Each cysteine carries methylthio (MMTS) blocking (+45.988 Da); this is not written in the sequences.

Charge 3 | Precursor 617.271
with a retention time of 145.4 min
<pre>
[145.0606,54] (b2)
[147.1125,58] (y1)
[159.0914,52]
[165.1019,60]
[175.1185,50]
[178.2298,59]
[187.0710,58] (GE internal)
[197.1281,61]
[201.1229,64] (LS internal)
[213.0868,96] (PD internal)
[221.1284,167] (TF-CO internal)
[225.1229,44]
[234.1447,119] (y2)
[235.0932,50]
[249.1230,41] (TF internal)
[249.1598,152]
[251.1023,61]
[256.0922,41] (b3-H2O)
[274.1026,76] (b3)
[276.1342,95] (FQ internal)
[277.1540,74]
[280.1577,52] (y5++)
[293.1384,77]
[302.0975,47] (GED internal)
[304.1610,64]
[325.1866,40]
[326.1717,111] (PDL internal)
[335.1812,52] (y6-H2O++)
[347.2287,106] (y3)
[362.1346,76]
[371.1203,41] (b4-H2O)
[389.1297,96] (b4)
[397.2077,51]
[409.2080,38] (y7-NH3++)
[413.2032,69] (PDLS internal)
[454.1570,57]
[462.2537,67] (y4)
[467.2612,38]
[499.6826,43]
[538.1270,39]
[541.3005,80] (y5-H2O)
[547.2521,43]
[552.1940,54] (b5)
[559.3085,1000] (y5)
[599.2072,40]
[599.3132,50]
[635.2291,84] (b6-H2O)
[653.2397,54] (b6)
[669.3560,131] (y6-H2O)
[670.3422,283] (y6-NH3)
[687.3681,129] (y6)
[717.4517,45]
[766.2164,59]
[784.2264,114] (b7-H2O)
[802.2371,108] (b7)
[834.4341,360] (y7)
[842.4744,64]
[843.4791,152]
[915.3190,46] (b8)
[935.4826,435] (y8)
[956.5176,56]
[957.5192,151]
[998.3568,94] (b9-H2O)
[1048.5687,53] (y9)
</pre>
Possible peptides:
- SGEDYTCITFQPDLSK (almost certain, 99%)
Molecular formula: C79H120N18O29S2 | Theoretical neutral mass: 1848.7910 Da | Matched intensity: 72% | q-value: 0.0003 | Source protein: DNA topoisomerase 2-alpha (Top2a, Q01320) | Position in protein: 209-224 | Protein's organism: Mus musculus | Peptide ends: one end was not made by the enzyme

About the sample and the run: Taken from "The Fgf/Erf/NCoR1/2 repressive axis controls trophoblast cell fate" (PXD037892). Material from Mus musculus was analysed. Digest: trypsin. Which fragmentation method? HCD.